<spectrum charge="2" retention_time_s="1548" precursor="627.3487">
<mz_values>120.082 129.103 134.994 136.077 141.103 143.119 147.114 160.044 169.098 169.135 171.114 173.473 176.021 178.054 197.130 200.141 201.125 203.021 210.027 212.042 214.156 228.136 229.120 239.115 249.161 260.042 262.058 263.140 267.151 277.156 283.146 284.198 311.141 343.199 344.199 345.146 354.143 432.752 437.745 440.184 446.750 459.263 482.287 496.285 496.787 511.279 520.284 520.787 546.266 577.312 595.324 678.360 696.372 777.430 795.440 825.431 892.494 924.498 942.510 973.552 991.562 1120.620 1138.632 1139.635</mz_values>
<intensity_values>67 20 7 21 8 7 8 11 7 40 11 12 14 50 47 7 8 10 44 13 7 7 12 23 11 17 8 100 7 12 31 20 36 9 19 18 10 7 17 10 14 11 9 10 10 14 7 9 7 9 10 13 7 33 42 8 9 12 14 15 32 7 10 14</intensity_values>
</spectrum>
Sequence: THDKLTVPVFP, probability 0.99
Elemental formula: C59H92N14O16
Theoretical neutral mass: 1252.6816 Da
Error: +1.0 ppm
Matched intensity: 43%
Bond coverage: 8 of 10
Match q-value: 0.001
Source protein: Large ribosomal subunit protein bL32 (l32, Q1PYH1)
Residues: 18-28
Species: Kuenenia stuttgartiensis
Neutral mass: 1252.683 Da
Stretches of unproven order: T1-H2, K4-L5
Ions assigned:
* 120.082 = imm F
* 239.115 = b2
* 263.140 = y2
* 344.199 = y3-H2O
* 354.143 = b3
* 437.745 = b8-H2O^2
* 446.750 = b8^2
* 459.263 = y4
* 496.285 = b9^2
* 496.787 = b9^2 isotope
* 577.312 = b5-H2O
* 595.324 = b5
* 678.360 = b6-H2O
* 696.372 = b6
* 777.430 = b7-H2O
* 795.440 = b7
* 892.494 = b8
* 973.552 = b9-H2O
* 991.562 = b9
* 1120.620 = b10-H2O
* 1138.632 = b10
* 1139.635 = b10 isotope

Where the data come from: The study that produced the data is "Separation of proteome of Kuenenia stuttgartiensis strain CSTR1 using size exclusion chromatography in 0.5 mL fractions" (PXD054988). The sample derives from Candidatus Kuenenia stuttgartensis. Cell extract of the anammox bacterium Kuenenia stuttgartiensis strain CSTR1 was separated by size exclusion chromatography into 0.5 mL fractions. Each fraction and the crude extract were analysed by shotgun proteomics to map protein elution profiles. Sample details: run type: fraction series; strain: CSTR1; material: cell extract; extract: size exclusion fraction F3 (0.5 mL); fraction: F3. Protein digestion was performed with trypsin. How were the spectra acquired? On Orbitrap Fusion, using HCD.